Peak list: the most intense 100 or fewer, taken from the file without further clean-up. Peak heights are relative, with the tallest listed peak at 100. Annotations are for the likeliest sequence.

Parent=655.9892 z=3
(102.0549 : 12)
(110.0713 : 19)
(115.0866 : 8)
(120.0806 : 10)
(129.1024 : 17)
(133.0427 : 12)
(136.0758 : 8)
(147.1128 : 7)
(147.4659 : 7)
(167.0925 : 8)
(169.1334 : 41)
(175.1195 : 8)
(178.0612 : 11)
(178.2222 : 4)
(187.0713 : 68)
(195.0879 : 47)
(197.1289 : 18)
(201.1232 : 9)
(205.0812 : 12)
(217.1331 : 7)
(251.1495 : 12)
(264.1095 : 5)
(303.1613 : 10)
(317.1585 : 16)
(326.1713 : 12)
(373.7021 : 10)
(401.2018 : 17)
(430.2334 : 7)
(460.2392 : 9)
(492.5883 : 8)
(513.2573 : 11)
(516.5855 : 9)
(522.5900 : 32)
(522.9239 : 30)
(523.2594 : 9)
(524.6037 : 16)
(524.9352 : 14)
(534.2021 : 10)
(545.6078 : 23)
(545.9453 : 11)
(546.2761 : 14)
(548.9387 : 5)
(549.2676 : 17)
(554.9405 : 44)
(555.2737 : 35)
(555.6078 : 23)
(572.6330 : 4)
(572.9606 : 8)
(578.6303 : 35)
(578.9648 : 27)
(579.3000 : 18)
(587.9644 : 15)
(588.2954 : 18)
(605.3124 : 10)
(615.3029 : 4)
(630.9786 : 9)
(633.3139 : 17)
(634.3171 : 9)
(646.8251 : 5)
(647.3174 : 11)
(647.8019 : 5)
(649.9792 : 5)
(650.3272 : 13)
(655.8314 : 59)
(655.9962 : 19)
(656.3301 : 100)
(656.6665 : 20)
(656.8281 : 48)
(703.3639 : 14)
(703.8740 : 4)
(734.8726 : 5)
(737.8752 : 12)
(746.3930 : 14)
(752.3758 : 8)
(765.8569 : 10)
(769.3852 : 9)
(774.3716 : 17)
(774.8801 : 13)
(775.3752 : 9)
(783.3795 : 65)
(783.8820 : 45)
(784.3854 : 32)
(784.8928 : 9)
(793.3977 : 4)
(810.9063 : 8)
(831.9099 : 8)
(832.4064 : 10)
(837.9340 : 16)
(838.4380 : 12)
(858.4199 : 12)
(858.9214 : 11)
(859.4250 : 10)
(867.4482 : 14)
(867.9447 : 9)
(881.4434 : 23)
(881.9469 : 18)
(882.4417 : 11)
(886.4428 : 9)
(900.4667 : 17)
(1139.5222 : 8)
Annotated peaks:
ion	m/z
imm(E)	102.0549
imm(H)	110.0713
imm(F)	120.0806
imm(C(cam))	133.0427
a2	167.0925
y2-H2O	187.0713
b2	195.0879
y2	205.0812
b3-H2O	264.1095
b6 2+	317.1585
internal PVE	326.1713
b7 2+	373.7021
y4	401.2018
internal PFEC[+57.0215]	534.2021
a6	605.3124
b6-H2O	615.3029
b6	633.3139
b6 iso1	634.3171
p-H2O 3+	649.9792
p 3+	655.9962
b13 2+	703.3639
b13 2+ iso1	703.8740
b7	746.3930
b14-H2O 2+	774.3716
b14-H2O 2+ iso1	774.8801
b14-H2O 2+ iso2	775.3752
b14 2+	783.3795
b14 2+ iso1	783.8820
b14 2+ iso2	784.3854
b14 2+ iso3	784.8928
b15 2+	831.9099
b15 2+ iso1	832.4064
b16 2+	881.4434
b16 2+ iso1	881.9469
b16 2+ iso2	882.4417
y16 2+	886.4428
Candidate peptides:
1. GHSITHLGTKPFEC[+57.0215]PVEG	0.99
Mods: carbamidomethylation on C14; Formula: C86H132N24O27S; Cleavages seen: 7 of 17; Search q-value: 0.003; Measured neutral mass: 1964.946 Da; Cleavage: one end was not made by the enzyme; Stretches of unproven order: G1-H2, S3-H6, G8-E13, E17-G18

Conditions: Experimental condition: run type: standard; material: synthetic tryptic peptide pool. Fragmentation by HCD; spectra measured on Orbitrap Fusion ETD. The sample consists of synthetic peptides.